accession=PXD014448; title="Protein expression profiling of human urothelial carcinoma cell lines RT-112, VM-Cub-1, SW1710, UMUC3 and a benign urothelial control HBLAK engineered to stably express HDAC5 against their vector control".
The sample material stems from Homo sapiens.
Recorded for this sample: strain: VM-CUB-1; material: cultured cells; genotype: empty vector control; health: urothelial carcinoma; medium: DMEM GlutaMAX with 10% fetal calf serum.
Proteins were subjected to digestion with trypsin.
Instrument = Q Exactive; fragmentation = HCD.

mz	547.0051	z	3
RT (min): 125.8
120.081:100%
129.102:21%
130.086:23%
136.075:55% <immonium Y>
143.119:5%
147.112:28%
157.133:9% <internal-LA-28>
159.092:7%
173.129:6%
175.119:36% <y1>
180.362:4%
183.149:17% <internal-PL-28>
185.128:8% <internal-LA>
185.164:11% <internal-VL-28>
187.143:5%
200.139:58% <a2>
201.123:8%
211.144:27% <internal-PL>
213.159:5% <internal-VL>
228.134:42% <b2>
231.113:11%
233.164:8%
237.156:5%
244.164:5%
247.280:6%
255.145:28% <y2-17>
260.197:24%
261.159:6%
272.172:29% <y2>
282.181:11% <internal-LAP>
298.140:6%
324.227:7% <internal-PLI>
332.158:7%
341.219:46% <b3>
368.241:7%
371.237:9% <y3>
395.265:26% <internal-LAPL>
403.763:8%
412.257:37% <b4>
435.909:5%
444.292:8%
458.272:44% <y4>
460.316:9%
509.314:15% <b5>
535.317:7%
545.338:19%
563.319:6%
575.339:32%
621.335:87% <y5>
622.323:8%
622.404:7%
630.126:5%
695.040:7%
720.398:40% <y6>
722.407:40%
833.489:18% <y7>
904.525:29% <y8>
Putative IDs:
1) [+57.0215]-AVLAPLIALVYSVPR (75%)
2) none of these (25%)